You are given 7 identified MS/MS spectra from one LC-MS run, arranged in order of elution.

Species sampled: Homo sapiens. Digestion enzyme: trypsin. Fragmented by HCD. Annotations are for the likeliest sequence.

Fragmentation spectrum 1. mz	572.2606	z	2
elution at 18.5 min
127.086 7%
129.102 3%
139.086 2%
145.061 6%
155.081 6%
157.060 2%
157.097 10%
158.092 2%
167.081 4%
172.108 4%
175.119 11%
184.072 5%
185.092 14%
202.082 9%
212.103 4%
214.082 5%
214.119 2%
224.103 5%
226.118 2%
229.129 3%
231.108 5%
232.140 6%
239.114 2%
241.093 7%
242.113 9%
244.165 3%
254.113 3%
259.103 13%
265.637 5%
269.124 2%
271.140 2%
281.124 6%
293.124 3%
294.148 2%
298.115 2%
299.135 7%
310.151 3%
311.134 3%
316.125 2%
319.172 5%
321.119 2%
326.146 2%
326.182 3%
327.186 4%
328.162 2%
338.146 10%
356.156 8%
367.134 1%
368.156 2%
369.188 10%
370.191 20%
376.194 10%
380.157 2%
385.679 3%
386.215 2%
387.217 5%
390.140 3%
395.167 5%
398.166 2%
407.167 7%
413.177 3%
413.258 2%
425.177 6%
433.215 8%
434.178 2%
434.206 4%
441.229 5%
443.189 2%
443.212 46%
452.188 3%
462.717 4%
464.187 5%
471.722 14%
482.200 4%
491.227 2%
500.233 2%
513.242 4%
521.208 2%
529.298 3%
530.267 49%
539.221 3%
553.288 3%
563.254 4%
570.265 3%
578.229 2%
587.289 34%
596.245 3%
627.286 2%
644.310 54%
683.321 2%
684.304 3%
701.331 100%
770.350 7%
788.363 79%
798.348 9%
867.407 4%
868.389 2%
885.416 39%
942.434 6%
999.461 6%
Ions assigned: y1 +R at 175.119; y2 +G at 232.140; y3 +S at 319.172; y4 +G at 376.194; y5 +G at 433.215; y6 +P at 530.267; y7 +G at 587.289; y7++ at 294.148; y8 +G at 644.310; y9 +G at 701.331; y10 +S at 788.363; y11 +P at 885.416; y11++ at 443.212; y12 +G at 942.434; y12++ at 471.722; y13 +G at 999.461; y13++ at 500.233; b2 +SG at 145.061; b3 +G at 202.082; b4 +G at 259.103; b5 +P at 356.156; b6 +S at 443.189; y1-NH3 at 158.092; y6-NH3 at 513.242; y7-NH3 at 570.265; y8-NH3 at 627.286; y9-H2O at 683.321; y9-NH3 at 684.304; y10-H2O at 770.350; y10-H2O++ at 385.679; y11-H2O at 867.407; y11-NH3 at 868.389; y11-H2O++ at 434.206; y12-H2O++ at 462.717; y13-H2O++ at 491.227; b3-H2O at 184.072; b4-H2O at 241.093; b5-H2O at 338.146; b6-H2O at 425.177; b7-H2O at 482.200; b8-H2O at 539.221; b9-H2O at 596.245; a4 at 231.108; a5 at 328.162; precursor-H2O++ at 563.254; GP-CO internal at 127.086; GP internal at 155.081; PS-CO internal at 157.097; PS-H2O internal at 167.081; PS internal at 185.092; GGP internal at 212.103; GPS-H2O internal at 224.103; GPS internal at 242.113; GGGP internal at 269.124; GGPS internal at 299.135
Top hit: SGGGPSGGGPGGSGR
Assignment confidence: 99%
Monoisotopic mass: 1142.5065 Da
Protein: Glycogen synthase kinase-3 alpha (GSK3A, P49840)

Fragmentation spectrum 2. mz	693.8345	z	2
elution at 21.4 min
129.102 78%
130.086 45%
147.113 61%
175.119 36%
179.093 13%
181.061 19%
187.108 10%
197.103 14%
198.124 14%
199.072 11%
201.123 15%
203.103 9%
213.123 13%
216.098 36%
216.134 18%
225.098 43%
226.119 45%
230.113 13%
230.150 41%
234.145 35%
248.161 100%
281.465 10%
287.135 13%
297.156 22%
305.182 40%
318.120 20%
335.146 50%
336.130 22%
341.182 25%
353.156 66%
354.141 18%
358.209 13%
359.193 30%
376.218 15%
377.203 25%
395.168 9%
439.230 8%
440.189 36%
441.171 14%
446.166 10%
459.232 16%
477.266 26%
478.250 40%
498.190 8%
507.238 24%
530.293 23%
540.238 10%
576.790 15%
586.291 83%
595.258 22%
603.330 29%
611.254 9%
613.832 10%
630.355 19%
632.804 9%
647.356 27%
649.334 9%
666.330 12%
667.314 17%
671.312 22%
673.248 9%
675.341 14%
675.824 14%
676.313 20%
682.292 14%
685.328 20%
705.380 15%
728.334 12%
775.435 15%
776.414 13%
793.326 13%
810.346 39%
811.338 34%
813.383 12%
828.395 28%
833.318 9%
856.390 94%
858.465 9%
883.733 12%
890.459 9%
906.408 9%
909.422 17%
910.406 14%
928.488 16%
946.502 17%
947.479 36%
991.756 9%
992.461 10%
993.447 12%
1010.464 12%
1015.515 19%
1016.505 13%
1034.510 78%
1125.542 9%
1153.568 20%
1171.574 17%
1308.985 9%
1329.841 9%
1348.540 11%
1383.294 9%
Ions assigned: y1 +K at 147.113; y2 +T at 248.161; y3 +Q(deam) at 377.203; y4 +T at 478.250; y6 +QV at 705.380; y7 +A at 776.414; y8 +N at 890.459; y9 +G at 947.479; y10 +S at 1034.510; y11 +H at 1171.574; y11++ at 586.291; b2 +SQ at 216.098; b3 +H at 353.156; b4 +S at 440.189; b6 +GN at 611.254; b7 +A at 682.292; b8 +Q at 810.346; b9 +V at 909.422; b10 +T at 1010.464; y1-H2O at 129.102; y1-NH3 at 130.086; y2-H2O at 230.150; y3-H2O at 359.193; y10-H2O at 1016.505; y11-H2O at 1153.568; b2-NH3 at 199.072; b3-H2O at 335.146; b3-NH3 at 336.130; b8-NH3 at 793.326; b10-H2O at 992.461; b10-NH3 at 993.447; HS-CO internal at 197.103; VT internal at 201.123; HS internal at 225.098
Top hit: SQHSGNAQVTQ(deam)TK
Assignment confidence: 85%
Not ruled out: SQHSGNAQ(deam)VTQTK 10%
Monoisotopic mass: 1385.6535 Da
Protein: ATP-dependent RNA helicase DDX1 (DDX1, Q92499)

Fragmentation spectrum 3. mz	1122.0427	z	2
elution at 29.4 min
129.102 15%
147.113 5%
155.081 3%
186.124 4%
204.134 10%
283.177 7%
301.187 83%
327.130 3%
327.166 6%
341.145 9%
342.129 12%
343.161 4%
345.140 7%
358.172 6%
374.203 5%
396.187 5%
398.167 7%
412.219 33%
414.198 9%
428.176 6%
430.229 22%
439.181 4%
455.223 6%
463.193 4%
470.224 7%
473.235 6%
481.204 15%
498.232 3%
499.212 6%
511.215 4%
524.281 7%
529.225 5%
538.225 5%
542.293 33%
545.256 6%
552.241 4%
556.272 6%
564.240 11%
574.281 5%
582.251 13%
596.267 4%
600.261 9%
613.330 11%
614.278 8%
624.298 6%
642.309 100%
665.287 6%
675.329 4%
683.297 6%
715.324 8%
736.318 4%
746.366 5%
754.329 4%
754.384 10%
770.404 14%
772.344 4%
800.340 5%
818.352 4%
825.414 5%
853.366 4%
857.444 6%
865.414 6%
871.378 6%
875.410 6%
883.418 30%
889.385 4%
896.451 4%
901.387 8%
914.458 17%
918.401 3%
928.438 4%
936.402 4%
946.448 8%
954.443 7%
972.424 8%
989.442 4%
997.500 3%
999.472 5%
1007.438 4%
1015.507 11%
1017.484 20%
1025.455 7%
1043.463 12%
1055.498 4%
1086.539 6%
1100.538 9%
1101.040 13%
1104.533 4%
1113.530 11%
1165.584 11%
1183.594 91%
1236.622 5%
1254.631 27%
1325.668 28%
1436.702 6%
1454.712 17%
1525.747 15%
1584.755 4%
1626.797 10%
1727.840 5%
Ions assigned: y1 +K at 147.113; y2 +G at 204.134; y3 +P at 301.187; y4 +E at 430.229; y5 +D at 545.256; y6 +P at 642.309; y7 +K at 770.404; y9 +GS at 914.458; y10 +T at 1015.507; y11 +A at 1086.539; y12 +P at 1183.594; y13 +A at 1254.631; y14 +A at 1325.668; y15 +E at 1454.712; y16 +A at 1525.747; y17 +T at 1626.797; y18 +T at 1727.840; b3 +(carb)-KGE at 358.172; y1-H2O at 129.102; y2-H2O at 186.124; y3-H2O at 283.177; y4-H2O at 412.219; y6-H2O at 624.298; y9-H2O at 896.451; y10-H2O at 997.500; y12-H2O at 1165.584; y13-H2O at 1236.622; y15-H2O at 1436.702; y21-NH3++ at 999.472; b3-NH3 at 341.145; b4-NH3 at 398.167; b5-H2O at 498.232; b5-NH3 at 499.212; b6-NH3 at 600.261; b8-NH3 at 772.344; b9-NH3 at 901.387; b10-NH3 at 972.424; b11-NH3 at 1043.463; b17-NH3 at 1584.755; precursor-NH3++ at 1113.530; PG internal at 155.081; PATG internal at 327.166; PDE internal at 342.129; AEAA internal at 343.161; GEGT internal at 345.140; TGSK internal at 374.203; PATGS internal at 414.198; PDEP internal at 439.181; KPDE internal at 470.224; PATGSK internal at 542.293
Top hit: (carb)-KGEGTTTAEAAPATGSKPDEPGK
Assignment confidence: 99%
Monoisotopic mass: 2242.0713 Da
Protein: Neuromodulin (GAP43, P17677)

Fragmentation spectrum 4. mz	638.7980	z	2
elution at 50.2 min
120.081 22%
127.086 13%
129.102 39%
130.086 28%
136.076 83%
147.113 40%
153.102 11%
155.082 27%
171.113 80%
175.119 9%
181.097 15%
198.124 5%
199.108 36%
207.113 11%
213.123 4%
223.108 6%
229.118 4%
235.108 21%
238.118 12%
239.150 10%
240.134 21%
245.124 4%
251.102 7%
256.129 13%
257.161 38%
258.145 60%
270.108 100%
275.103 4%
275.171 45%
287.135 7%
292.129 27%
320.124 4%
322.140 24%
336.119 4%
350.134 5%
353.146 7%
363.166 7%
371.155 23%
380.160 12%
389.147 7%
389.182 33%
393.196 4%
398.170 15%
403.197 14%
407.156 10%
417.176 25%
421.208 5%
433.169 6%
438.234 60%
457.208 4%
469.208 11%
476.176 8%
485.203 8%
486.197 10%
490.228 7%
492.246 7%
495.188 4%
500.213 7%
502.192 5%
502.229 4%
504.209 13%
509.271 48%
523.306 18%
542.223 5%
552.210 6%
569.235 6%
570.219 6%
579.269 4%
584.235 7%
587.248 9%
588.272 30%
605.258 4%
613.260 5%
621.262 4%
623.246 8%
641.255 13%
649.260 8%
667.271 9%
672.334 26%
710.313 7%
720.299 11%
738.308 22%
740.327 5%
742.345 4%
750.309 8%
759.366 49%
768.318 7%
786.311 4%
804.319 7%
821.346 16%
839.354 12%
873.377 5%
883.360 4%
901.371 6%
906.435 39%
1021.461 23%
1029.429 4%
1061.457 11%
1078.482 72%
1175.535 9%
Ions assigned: y1 +K at 147.113; y2 +Q at 275.171; y3 +Y at 438.234; y4 +A at 509.271; y5 +Y at 672.334; y6 +S at 759.366; y7 +F at 906.435; y8 +D at 1021.461; y9 +G at 1078.482; y10 +P at 1175.535; y10++ at 588.272; b2 +TP at 199.108; b3 +G at 256.129; b4 +D at 371.155; b6 +FS at 605.258; b7 +Y at 768.318; b8 +A at 839.354; y1-H2O at 129.102; y1-NH3 at 130.086; y2-H2O at 257.161; y2-NH3 at 258.145; y3-NH3 at 421.208; y4-NH3 at 492.246; y6-NH3 at 742.345; y8-H2O++ at 502.229; y9-NH3 at 1061.457; y10-H2O++ at 579.269; b2-H2O at 181.097; b3-H2O at 238.118; b4-H2O at 353.146; b5-H2O at 500.213; b6-H2O at 587.248; b7-H2O at 750.309; b8-H2O at 821.346; a2 at 171.113; a7 at 740.327; PG-CO internal at 127.086; PG internal at 155.082; FS-CO internal at 207.113; SY-CO internal at 223.108; FS internal at 235.108; SY internal at 251.102; PGD internal at 270.108; YQ internal at 292.129; GDF internal at 320.124; SYA internal at 322.140; DFS internal at 350.134; AYQ internal at 363.166; FSY-H2O internal at 380.160; FSY internal at 398.170; GDFS internal at 407.156; PGDF internal at 417.176; FSYA internal at 469.208; SYAY internal at 485.203; PGDFS internal at 504.209; PGDFSY internal at 667.271; imm F at 120.081; imm Y at 136.076
Top hit: TPGDFSYAYQK
Assignment confidence: 99%
Monoisotopic mass: 1275.5772 Da
Protein: Microtubule-associated protein 1B (MAP1B, P46821)

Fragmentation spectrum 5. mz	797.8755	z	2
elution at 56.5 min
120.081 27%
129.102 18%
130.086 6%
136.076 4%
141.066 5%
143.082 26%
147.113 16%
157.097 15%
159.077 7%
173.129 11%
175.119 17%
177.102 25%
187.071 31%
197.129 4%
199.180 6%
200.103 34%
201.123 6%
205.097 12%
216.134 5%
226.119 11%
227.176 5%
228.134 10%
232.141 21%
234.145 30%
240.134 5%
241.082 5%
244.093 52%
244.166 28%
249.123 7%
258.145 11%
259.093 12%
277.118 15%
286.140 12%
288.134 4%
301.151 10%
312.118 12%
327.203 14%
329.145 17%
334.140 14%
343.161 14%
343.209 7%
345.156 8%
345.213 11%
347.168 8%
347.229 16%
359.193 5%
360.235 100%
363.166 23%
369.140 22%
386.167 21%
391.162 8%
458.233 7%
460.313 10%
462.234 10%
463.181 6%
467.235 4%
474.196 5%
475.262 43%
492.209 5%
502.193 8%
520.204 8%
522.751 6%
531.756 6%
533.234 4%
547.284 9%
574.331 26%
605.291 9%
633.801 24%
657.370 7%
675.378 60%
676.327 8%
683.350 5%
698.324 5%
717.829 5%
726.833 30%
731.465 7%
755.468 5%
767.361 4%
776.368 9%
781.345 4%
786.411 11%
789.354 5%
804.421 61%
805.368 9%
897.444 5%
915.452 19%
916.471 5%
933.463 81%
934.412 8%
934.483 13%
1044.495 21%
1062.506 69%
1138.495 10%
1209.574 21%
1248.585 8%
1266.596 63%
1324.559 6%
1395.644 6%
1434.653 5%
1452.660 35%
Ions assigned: y1 +K at 147.113; y3 +GR at 360.235; y4 +D at 475.262; y5 +V at 574.331; y6 +T at 675.378; y7 +E at 804.421; y8 +E at 933.463; y8++ at 467.235; y9 +E at 1062.506; y9++ at 531.756; y10 +F at 1209.574; y10++ at 605.291; y11 +G at 1266.596; y11++ at 633.801; y12 +E at 1395.644; y12++ at 698.324; y13 +G at 1452.660; y13++ at 726.833; b1 +(carb)-V at 143.082; b2 +G at 200.103; b3 +E at 329.145; b4 +G at 386.167; b5 +F at 533.234; y1-H2O at 129.102; y1-NH3 at 130.086; y3-NH3 at 343.209; y4-NH3 at 458.233; y6-H2O at 657.370; y7-H2O at 786.411; y8-H2O at 915.452; y9-H2O at 1044.495; y9-H2O++ at 522.751; y11-H2O at 1248.585; y13-H2O at 1434.653; y13-H2O++ at 717.829; a3 at 301.151; precursor-NH3++ at 789.354; GE-CO internal at 159.077; TV-CO internal at 173.129; GF-CO internal at 177.102; GE internal at 187.071; TV internal at 201.123; GF internal at 205.097; EE-H2O internal at 241.082; GEG internal at 244.093; FE-CO internal at 249.123; EE internal at 259.093; FE internal at 277.118; EGF internal at 334.140; GEGF internal at 391.162; EGFE internal at 463.181; imm F at 120.081
Top hit: (carb)-VGEGFEEETVDGRK
Assignment confidence: 99%
Monoisotopic mass: 1593.7271 Da
Protein: Cellular retinoic acid-binding protein 1 (CRABP1, P29762)

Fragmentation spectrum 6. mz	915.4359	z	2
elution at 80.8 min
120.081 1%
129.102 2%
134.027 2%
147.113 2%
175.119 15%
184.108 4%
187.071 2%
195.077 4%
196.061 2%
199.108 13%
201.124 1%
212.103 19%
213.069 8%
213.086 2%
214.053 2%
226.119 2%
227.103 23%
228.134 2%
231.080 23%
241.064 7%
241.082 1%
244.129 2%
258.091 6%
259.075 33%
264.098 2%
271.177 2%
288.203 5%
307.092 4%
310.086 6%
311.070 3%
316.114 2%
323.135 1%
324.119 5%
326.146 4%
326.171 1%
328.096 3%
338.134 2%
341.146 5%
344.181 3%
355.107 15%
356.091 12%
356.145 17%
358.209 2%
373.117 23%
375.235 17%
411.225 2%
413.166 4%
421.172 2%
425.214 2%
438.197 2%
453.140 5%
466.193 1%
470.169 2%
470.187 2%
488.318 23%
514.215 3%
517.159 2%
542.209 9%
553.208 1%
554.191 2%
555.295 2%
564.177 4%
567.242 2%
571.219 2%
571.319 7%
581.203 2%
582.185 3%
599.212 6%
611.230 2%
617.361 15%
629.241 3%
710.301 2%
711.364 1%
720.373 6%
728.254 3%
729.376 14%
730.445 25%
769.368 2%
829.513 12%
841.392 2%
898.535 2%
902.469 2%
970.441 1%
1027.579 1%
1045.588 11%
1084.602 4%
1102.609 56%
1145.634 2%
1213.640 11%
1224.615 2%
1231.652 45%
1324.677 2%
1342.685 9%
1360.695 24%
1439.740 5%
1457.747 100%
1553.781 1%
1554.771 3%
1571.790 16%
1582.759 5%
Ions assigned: y1 +R at 175.119; y2 +L at 288.203; y3 +S at 375.235; y4 +L at 488.318; y5 +E at 617.361; y6 +L at 730.445; y7 +V at 829.513; y9 +ES at 1045.588; y10 +G at 1102.609; y11 +E at 1231.652; y12 +E at 1360.695; y13 +P at 1457.747; y13++ at 729.376; b2 +C(cam)P at 258.091; b3 +N(deam) at 373.117; b4 +P at 470.169; b5 +E at 599.212; b6 +E at 728.254; y2-NH3 at 271.177; y3-NH3 at 358.209; y8-H2O at 898.535; y9-H2O at 1027.579; y10-H2O at 1084.602; y11-H2O at 1213.640; y12-H2O at 1342.685; y13-H2O at 1439.740; y13-H2O++ at 720.373; y14-H2O at 1554.771; b3-H2O at 355.107; b3-NH3 at 356.091; b4-NH3 at 453.140; b5-H2O at 581.203; b5-NH3 at 582.185; a5 at 571.219; EG internal at 187.071; PE-CO internal at 199.108; LS internal at 201.124; PN(deam) internal at 213.086; PE internal at 227.103; EEG internal at 316.114; PEE-H2O internal at 338.134; PEE internal at 356.145; PEEG internal at 413.166; PEEGE internal at 542.209; PEEGES internal at 629.241
Top hit: C(cam)PN(deam)PEEGESVLELSLR
Assignment confidence: 99%
Monoisotopic mass: 1828.8513 Da
Protein: Glucose 1,6-bisphosphate synthase (PGM2L1, Q6PCE3)

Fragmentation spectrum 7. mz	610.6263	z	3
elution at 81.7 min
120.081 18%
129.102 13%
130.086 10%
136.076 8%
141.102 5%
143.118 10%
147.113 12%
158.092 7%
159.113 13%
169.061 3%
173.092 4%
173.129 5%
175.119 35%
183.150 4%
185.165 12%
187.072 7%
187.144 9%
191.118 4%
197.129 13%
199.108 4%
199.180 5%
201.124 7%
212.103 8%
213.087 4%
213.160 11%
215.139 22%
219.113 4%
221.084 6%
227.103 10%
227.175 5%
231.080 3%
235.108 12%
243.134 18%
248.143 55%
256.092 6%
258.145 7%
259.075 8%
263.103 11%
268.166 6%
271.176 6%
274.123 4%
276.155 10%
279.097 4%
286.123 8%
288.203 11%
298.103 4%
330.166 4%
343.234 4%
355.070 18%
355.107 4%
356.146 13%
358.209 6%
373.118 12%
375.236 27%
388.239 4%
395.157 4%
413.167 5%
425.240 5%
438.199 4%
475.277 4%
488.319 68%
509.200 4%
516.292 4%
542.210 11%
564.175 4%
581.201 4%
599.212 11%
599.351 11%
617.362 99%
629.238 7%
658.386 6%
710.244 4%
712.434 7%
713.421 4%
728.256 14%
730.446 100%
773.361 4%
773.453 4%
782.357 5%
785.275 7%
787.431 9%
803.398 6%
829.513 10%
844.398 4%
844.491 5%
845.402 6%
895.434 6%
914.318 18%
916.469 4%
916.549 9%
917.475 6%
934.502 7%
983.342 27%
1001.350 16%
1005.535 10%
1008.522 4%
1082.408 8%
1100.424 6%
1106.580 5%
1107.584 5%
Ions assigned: y1 +R at 175.119; y2 +L at 288.203; y3 +S at 375.236; y4 +L at 488.319; y5 +E at 617.362; y6 +L at 730.446; y7 +V at 829.513; y8 +S at 916.549; b3 +C(cam)PN(deam) at 373.118; b5 +PE at 599.212; b6 +E at 728.256; b7 +G at 785.275; b8 +E at 914.318; b9 +S at 1001.350; b10 +V at 1100.424; y1-NH3 at 158.092; y2-NH3 at 271.176; y3-NH3 at 358.209; y5-H2O at 599.351; y6-H2O at 712.434; y6-NH3 at 713.421; b3-H2O at 355.107; b5-H2O at 581.201; b6-H2O at 710.244; b9-H2O at 983.342; b10-H2O at 1082.408; EG-H2O internal at 169.061; LS-CO internal at 173.129; VL-CO internal at 185.165; EG internal at 187.072; PE-CO internal at 199.108; LS internal at 201.124; PN(deam) internal at 213.087; VL internal at 213.160; LE-CO internal at 215.139; PE internal at 227.103; LE internal at 243.134; ELS internal at 330.166; PEE internal at 356.146; PEEG internal at 413.167; PEEGE internal at 542.210; PEEGES internal at 629.238
Top hit: C(cam)PN(deam)PEEGESVLELSLR
Assignment confidence: 99%
Monoisotopic mass: 1828.8513 Da
Protein: Glucose 1,6-bisphosphate synthase (PGM2L1, Q6PCE3)